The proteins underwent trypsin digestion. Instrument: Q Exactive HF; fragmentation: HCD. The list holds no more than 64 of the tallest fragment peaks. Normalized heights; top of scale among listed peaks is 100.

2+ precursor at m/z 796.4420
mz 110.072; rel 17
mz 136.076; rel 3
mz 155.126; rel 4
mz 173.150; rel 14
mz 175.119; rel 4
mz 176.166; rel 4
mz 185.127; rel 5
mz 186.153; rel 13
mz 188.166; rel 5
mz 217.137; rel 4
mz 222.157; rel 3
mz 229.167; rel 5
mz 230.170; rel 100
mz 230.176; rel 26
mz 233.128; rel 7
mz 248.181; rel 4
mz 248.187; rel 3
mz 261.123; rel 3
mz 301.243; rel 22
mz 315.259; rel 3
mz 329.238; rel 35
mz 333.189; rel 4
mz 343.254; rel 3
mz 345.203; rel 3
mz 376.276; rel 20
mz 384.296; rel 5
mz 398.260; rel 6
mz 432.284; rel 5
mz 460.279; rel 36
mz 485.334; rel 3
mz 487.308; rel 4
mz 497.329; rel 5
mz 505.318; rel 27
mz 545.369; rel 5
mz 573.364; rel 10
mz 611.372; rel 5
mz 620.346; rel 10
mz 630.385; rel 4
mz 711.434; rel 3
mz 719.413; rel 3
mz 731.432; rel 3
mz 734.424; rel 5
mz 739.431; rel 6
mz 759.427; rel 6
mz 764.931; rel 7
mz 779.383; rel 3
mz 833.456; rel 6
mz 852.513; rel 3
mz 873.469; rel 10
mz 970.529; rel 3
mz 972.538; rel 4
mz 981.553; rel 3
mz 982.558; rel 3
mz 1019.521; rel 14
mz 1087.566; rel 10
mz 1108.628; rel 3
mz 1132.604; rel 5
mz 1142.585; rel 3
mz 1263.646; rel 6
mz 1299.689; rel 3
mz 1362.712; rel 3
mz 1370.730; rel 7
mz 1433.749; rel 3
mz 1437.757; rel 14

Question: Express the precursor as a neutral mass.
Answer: 1590.869 Da [(m/z − 1.00728) × 2].

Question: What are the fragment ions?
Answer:
230.17: whole tag
301.24: a1
329.24: b1
376.28: y1
432.28: a2
460.28: b2
487.31: y2-H2O
505.32: y2
545.37: a3
573.36: b3
620.35: y3
630.39: b4
719.41: y4
731.43: a5
759.43: b5
833.46: y5
873.47: b6
972.54: b7
1019.52: y7
1087.57: b8
1132.60: y8
1263.65: y9

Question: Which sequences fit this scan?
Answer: [+229.1629]-VMIGENVDEK[+229.1629]
Conf.: 0.99
Close rivals: none in contention

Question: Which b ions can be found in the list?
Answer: b1, b2, b3, b4, b5, b6, b7 and b8.

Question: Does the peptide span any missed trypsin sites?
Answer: No, none.

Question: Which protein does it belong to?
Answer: Carbamoyl-phosphate synthase [ammonia], mitochondrial (CPS1, P31327), residues 1282 to 1291.